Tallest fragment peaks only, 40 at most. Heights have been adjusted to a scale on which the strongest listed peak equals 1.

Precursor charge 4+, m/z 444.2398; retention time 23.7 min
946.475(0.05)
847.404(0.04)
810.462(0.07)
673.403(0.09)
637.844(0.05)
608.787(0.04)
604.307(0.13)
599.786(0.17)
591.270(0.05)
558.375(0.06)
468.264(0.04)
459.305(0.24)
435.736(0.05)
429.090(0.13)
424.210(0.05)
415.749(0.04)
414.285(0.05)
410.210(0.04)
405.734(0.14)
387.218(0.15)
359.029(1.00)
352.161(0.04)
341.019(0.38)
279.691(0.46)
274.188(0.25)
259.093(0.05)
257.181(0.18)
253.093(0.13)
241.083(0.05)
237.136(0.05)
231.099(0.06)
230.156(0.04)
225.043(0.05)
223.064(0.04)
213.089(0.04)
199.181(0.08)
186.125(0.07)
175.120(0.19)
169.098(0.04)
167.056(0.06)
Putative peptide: EEIKNNHVHDVK[Carbamidomethyl]VR
Match probability: 90%
Formula: C75H124N26O24; Error: +1.1 ppm; Backbone bonds with an ion: 9 of 13; Source protein: Arylphorin (733005, Q1HPP4); Position in protein: 488-501; Precursor neutral mass: 1772.930 Da
Peak annotations:
  175.12 y1
  230.16 y3 2+
  231.10 a2
  237.14 int. HV
  241.08 b2-H2O
  253.09 int. HD
  259.09 b2
  274.19 y2
  279.69 y4 2+
  352.16 int. VHD
  405.73 y6 2+
  424.21 b7-H2O 2+
  459.31 y3
  468.26 y11 3+
  558.38 y4
  599.79 b10-H2O 2+
  608.79 b10 2+
  637.84 y10 2+
  673.40 y5
  810.46 y6
  847.40 b7-H2O
  946.48 b8-H2O

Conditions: Species: Bombyx mori. Sample details: material: whole animal; time: pupa, day 3 post-pupation; stage: pupa. Enzymatic digestion was performed using trypsin. Note that the data were acquired on Orbitrap Exploris 480 with HCD fragmentation.